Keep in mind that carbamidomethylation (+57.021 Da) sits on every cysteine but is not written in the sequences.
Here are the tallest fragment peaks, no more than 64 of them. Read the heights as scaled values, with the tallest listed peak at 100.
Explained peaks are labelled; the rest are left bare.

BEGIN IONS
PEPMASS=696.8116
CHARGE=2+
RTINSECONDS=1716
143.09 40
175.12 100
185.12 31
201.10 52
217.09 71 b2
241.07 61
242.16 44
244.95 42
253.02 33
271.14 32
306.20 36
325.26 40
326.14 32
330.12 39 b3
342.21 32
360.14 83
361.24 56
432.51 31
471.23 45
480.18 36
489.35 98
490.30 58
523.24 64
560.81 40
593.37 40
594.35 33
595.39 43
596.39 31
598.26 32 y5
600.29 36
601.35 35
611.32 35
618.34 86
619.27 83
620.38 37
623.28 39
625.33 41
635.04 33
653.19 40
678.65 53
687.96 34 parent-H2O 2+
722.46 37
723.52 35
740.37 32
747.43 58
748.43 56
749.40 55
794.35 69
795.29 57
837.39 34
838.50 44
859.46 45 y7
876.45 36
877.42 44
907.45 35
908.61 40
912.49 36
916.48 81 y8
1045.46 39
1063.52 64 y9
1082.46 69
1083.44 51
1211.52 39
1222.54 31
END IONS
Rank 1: SEIFGTCGEEQK(+8)
Match confidence: near certain, 99%
Alternatives: none
Mods: a heavy SILAC label on K12
Elemental formula: C51[13C]6H89N13[15N]2O23S
Calculated monoisotopic mass: 1391.6118 Da
Precursor error: -2.3 ppm
Explained intensity: 12%
Cleavages seen: 5 of 11
Taxon: Homo sapiens
Stretches of unproven order: S1-E2, T6-C7, G8-K12

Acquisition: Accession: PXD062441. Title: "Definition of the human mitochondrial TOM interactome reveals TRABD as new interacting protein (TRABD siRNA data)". The analysed material came from Homo sapiens. Experimental condition: strain: HEK293 Flp-In T-REx; material: whole cell lysate; medium: SILAC DMEM high glucose with 10% dialyzed FBS; time: 72 h after siRNA transfection; silac mix: TRABD siRNA versus non-targeting siRNA. Digestion protease: trypsin. MS/MS on Orbitrap Ascend, fragmentation by HCD. Fragments were measured at unit resolution, so match them within 0.5 m/z.